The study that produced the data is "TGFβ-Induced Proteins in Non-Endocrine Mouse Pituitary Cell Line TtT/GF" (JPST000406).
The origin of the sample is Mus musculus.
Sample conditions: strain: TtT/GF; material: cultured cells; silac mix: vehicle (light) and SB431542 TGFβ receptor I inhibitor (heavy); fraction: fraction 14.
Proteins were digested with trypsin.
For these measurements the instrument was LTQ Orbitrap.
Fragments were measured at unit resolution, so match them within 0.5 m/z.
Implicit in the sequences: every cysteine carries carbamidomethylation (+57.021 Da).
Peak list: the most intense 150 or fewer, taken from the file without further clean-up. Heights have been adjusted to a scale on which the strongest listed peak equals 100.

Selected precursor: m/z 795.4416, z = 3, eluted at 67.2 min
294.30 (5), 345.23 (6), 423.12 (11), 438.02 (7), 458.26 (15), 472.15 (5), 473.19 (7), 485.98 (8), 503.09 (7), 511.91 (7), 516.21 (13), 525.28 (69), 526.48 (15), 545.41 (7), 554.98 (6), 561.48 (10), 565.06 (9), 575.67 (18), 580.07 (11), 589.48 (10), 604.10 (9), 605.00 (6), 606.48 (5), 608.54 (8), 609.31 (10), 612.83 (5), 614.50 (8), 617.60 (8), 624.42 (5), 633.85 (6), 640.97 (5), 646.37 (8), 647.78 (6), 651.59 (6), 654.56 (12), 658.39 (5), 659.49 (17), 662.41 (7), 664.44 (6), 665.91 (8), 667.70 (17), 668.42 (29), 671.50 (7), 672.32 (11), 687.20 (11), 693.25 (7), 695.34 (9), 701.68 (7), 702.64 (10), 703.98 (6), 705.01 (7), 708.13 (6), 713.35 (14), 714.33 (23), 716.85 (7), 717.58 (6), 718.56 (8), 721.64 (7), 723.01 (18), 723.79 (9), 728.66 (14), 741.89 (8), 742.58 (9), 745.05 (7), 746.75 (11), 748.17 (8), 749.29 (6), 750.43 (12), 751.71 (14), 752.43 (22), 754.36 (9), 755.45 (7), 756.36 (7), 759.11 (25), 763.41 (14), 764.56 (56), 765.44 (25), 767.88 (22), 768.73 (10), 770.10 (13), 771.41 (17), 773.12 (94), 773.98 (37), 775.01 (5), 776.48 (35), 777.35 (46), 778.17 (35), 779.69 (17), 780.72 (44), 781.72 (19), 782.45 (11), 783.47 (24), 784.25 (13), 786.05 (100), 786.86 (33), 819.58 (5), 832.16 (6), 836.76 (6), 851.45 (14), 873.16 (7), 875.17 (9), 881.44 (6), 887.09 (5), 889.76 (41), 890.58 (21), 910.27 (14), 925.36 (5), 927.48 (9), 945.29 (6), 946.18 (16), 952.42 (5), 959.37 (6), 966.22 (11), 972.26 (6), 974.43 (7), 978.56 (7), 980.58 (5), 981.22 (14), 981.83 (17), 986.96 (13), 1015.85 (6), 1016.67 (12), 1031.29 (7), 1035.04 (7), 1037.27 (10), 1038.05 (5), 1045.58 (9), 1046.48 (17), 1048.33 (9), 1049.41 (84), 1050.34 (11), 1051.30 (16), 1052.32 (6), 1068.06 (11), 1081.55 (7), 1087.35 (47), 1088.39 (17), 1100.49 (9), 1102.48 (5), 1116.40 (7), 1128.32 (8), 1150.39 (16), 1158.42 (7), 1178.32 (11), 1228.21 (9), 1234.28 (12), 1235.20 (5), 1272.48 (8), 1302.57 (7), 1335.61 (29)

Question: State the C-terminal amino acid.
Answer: Arginine [R].

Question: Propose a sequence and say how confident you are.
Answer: YVIHTVGPIAVGQPTASQAAELR[Label:13C(6)]
ID confidence: high
Other candidates: none

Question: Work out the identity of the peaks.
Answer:
mz,ion
423.12,y(3)
565.06,y(5)
693.25,y(6)
851.45,y(8)
952.42,y(9)
1049.41,y(10)
525.28,y(10)++
589.48,y(11)++
713.35,b(6)
980.58,b(9)
575.67,b(11)++
1335.61,b(13)
668.42,b(13)++
716.85,b(14)++
946.18,b(19)++
695.34,b(6)-H2O
1050.34,y(10) 13C

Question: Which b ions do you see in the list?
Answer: b6, b9, b11, b13, b14 and b19.

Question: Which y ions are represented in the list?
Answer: y3, y5, y6, y8, y9, y10 and y11.

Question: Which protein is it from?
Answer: ADP-ribose glycohydrolase MACROD1 (Macrod1, Q922B1), residues 220 to 242.